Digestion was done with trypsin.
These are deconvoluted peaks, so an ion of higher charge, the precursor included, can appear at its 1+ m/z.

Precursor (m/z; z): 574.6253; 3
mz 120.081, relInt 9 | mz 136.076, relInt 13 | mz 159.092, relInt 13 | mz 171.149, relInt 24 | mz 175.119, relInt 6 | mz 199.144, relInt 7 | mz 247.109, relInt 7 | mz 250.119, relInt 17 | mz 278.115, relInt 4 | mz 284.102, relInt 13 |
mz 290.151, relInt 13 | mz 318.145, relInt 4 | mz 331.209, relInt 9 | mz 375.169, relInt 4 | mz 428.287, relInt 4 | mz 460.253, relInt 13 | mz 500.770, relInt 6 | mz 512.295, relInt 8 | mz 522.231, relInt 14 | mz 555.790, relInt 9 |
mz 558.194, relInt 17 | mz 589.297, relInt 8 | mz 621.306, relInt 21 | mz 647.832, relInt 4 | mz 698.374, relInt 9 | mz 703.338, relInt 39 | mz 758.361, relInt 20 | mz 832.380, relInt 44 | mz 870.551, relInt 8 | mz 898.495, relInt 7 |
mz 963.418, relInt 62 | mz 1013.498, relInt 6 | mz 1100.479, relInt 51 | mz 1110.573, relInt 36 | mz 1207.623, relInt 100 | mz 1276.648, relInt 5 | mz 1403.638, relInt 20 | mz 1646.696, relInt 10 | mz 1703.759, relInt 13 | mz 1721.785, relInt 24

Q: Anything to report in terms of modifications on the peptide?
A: No modifications to list.

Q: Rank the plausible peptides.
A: VVDNSPPDSLWHSLR
Estimated confidence: 99%

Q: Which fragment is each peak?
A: 175.119 y1; 512.295 y4; 698.374 y5; 898.495 y7; 1110.573 y9; 555.790 y9^2; 1207.623 y10; 647.832 y11^2; 199.144 b2; 1276.648 y11-18; 171.149 a2; 159.092 W immonium

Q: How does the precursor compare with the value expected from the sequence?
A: Calculated m/z: 574.6250; error: +0.5 ppm.